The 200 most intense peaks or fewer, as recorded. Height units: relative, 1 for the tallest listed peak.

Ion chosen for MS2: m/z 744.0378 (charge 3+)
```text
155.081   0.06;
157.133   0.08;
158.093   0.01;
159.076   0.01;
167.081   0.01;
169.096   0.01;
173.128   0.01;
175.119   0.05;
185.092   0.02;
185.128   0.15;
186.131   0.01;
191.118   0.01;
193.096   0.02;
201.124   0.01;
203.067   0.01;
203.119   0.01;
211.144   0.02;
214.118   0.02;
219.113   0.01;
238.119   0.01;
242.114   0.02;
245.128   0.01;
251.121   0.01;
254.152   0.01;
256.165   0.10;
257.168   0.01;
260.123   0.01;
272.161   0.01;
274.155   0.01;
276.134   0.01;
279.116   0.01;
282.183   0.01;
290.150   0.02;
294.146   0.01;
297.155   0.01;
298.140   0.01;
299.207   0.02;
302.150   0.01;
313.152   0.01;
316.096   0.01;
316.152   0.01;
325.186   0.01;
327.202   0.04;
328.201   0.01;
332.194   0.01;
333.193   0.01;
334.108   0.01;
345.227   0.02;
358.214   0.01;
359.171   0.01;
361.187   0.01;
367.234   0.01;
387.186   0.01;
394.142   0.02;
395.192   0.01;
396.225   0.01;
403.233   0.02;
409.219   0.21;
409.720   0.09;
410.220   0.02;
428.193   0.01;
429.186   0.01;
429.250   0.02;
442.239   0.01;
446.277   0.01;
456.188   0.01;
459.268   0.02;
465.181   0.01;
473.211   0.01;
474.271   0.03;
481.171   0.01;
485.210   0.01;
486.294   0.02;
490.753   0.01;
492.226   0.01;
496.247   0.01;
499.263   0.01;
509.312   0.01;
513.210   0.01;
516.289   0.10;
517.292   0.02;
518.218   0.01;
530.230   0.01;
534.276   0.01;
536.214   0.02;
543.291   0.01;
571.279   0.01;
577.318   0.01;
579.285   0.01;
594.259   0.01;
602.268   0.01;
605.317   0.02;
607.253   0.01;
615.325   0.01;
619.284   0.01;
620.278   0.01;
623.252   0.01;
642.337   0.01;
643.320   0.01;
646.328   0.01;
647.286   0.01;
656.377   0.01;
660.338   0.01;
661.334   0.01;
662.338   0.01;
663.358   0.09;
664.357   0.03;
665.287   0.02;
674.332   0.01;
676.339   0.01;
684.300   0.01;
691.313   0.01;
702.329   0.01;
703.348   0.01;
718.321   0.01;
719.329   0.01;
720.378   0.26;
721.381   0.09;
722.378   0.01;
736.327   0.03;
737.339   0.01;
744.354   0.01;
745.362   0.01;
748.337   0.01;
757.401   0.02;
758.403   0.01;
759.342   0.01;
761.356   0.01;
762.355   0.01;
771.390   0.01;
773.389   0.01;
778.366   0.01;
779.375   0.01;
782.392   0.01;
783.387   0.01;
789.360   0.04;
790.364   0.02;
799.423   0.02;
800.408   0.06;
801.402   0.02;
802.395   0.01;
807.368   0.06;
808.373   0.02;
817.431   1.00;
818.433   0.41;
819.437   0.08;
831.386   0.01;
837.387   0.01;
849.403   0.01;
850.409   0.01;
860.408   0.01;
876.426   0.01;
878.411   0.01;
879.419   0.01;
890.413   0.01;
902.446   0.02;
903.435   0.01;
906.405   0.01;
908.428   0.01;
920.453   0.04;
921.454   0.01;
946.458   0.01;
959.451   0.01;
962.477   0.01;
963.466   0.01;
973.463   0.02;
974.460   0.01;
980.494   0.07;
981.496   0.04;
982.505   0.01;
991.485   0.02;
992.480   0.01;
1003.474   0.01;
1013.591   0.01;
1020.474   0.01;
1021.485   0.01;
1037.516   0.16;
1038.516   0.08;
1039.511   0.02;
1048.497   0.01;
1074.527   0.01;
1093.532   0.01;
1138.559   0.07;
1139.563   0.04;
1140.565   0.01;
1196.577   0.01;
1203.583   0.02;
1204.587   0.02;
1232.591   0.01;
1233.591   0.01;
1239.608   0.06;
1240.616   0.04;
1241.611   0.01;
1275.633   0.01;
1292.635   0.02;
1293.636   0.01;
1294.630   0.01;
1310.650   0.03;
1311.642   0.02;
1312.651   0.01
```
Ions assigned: 175.119 [y1], 345.227 [y3], 459.268 [y4], 516.289 [y5], 663.358 [y6], 720.378 [y7], 817.431 [y8], 409.219 [y8^2+], 980.494 [y9], 490.753 [y9^2+], 1037.516 [y10], 1138.559 [y11], 1239.608 [y12], 1310.650 [y13], 185.128 [b2], 256.165 [b3], 327.202 [b4], 474.271 [b5], 605.317 [b6], 807.368 [b8], 920.453 [b9], 991.485 [b10], 158.093 [y1-NH3], 328.201 [y3-NH3], 442.239 [y4-NH3], 499.263 [y5-NH3], 646.328 [y6-NH3], 703.348 [y7-NH3], 800.408 [y8-NH3], 963.466 [y9-NH3], 1292.635 [y13-H2O], 702.329 [b7-H2O], 789.360 [b8-H2O], 902.446 [b9-H2O], 1074.527 [b11-H2O], 1232.591 [b13-H2O], 157.133 [a2], 299.207 [a4], 446.277 [a5], 577.318 [a6], 779.375 [a8], 155.081 [int. PG], 159.076 [int. TG], 173.128 [int. SL-CO], 191.118 [int. AF-CO], 201.124 [int. SL], 203.067 [int. DS], 214.118 [int. AAA], 219.113 [int. AF], 242.114 [int. TTG-H2O], 251.121 [int. FM-CO], 254.152 [int. SLA-H2O], 260.123 [int. TTG], 272.161 [int. SLA], 279.116 [int. FM], 290.150 [int. AAF], 298.140 [int. DSL-H2O], 302.150 [int. PGF], 316.096 [int. MDS-H2O], 316.152 [int. DSL], 334.108 [int. MDS], 359.171 [int. PGFG], 361.187 [int. AAAF], 387.186 [int. DSLA], 394.142 [int. FMD], 465.181 [int. AFMD], 473.211 [int. PGFGN], 481.171 [int. FMDS], 186.131 [b2 iso1], 257.168 [b3 iso1], 409.720 [y8^2+ iso1], 410.220 [y8^2+ iso2], 517.292 [y5 iso1], 664.357 [y6 iso1], 721.381 [y7 iso1], 722.378 [y7 iso2], 790.364 [b8-H2O iso1], 808.373 [b8 iso1], 818.433 [y8 iso1], 819.437 [y8 iso2], 921.454 [b9 iso1], 981.496 [y9 iso1], 982.505 [y9 iso2], 992.480 [b10 iso1], 1038.516 [y10 iso1], 1039.511 [y10 iso2], 1139.563 [y11 iso1], 1140.565 [y11 iso2], 1233.591 [b13-H2O iso1], 1240.616 [y12 iso1], 1241.611 [y12 iso2], 1293.636 [y13-H2O iso1], 1294.630 [y13-H2O iso2], 1311.642 [y13 iso1], 1312.651 [y13 iso2]
What it could be: {"LAAAFMDSLATTGYPGFGNGLR": 0.99}
Elemental formula: C100H152N26O30S
Precursor mass error: +1.2 ppm
Cleavages seen: 18 of 21
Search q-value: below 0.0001
Source protein: Alpha-1,4 glucan phosphorylase (IGS65_001035, A0AAX1K3M9)
Protein positions: 120-141
Observed mass: 2229.092 Da
Order taken from the database: L1-A2, D7-S8, G20-L21

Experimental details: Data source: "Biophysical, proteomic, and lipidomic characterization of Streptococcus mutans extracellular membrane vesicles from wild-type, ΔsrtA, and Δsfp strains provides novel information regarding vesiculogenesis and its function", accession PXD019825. Species sampled: Streptococcus mutans serotype C. Proteolysis was carried out with trypsin. Note that the instrument was Q Exactive HF.